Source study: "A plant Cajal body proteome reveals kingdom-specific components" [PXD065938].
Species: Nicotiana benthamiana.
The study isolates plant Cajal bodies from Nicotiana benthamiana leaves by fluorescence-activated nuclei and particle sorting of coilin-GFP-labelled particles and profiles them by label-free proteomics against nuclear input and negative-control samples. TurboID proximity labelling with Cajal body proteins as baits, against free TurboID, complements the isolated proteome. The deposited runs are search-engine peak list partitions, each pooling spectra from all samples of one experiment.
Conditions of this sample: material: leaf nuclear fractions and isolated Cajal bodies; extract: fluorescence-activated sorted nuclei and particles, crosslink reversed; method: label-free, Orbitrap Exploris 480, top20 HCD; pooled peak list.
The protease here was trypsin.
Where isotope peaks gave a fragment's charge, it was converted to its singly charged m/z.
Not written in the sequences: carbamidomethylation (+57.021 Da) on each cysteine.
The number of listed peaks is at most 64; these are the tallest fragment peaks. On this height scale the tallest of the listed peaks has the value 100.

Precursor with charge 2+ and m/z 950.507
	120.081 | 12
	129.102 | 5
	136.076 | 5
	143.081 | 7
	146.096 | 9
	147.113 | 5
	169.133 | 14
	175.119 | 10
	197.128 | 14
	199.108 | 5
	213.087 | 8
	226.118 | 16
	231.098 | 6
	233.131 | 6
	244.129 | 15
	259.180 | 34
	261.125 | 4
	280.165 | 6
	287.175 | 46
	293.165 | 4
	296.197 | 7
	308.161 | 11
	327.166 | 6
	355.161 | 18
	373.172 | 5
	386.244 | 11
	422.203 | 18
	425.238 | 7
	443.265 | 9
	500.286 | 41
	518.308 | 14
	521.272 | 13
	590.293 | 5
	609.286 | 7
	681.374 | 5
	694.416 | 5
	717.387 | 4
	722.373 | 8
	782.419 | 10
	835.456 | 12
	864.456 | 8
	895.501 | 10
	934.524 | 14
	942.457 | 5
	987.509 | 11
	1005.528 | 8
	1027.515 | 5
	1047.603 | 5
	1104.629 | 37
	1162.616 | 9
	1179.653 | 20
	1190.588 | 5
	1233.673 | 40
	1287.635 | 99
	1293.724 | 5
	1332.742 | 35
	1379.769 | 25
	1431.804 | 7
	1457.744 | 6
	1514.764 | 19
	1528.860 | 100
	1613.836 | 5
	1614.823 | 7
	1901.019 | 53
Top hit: [Delta:H(2)C(2)]-IFVGGLPYYFTEAQIR (0.85)
Theoretical neutral mass: 1898.9931 Da
Matched intensity: 32%
Neutral mass: 1898.999 Da
Residues whose order the peaks leave open: I1-F2, T11-I15
Peaks accounted for:
* 1287.635 = y10
* 287.175 = b2
* 500.286 = b5
* 259.180 = a2
* 1514.764 = y13
* 120.081 = immonium F
* 386.244 = b3
* 175.119 = y1
* 443.265 = b4
* 864.456 = y7
* 1457.744 = y12
* 1613.836 = y14
* 1027.515 = y8
* 1190.588 = y9
* 136.076 = immonium Y
* 717.387 = y6